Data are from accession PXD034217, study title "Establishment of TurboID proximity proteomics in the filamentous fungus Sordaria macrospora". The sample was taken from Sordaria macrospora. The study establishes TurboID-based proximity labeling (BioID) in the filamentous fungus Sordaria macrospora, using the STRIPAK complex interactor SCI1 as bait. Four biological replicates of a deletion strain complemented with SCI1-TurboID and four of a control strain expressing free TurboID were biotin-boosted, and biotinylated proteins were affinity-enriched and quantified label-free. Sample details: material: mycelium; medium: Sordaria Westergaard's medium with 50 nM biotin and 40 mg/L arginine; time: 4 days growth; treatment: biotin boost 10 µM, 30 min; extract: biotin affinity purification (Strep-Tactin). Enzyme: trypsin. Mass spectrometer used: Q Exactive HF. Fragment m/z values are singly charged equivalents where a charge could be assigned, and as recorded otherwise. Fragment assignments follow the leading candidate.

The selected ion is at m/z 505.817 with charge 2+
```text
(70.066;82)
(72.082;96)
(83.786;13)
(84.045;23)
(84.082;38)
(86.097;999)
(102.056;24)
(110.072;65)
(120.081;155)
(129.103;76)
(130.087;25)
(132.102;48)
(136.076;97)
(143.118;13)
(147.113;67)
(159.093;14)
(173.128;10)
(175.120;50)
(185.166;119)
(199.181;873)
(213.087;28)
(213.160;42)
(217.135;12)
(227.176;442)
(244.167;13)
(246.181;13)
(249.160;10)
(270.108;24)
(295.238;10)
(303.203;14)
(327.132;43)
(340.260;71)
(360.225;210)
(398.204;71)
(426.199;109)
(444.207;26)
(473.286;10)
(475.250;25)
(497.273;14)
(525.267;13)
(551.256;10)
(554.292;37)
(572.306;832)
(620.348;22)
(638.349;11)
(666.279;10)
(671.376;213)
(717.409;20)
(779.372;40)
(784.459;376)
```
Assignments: 147.113 y1 | 246.181 y2 | 303.203 y3 | 360.225 y4 | 475.250 y5 | 572.306 y6 | 671.376 y7 | 784.459 y8 | 227.176 b2 | 340.260 b3 | 129.103 y1-18 | 130.087 y1-17 | 554.292 y6-18 | 199.181 a2 | 185.166 internal-IV-28 | 213.087 internal-PD | 213.160 internal-IV | 270.108 internal-PDG | 327.132 internal-PDGG | 426.199 internal-PDGGV | 70.066 P immonium | 72.082 V immonium | 84.082 K-17 immonium | 86.097 L/I immonium
Matches:
* LIIVPDGGVK (0.99)
Elemental formula: C47H83N11O13 | Explained intensity: 86% | Backbone bonds with an ion: 8 of 9 | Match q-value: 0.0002 | Taxon: Sordaria macrospora | Order not fixed by the main ion series: none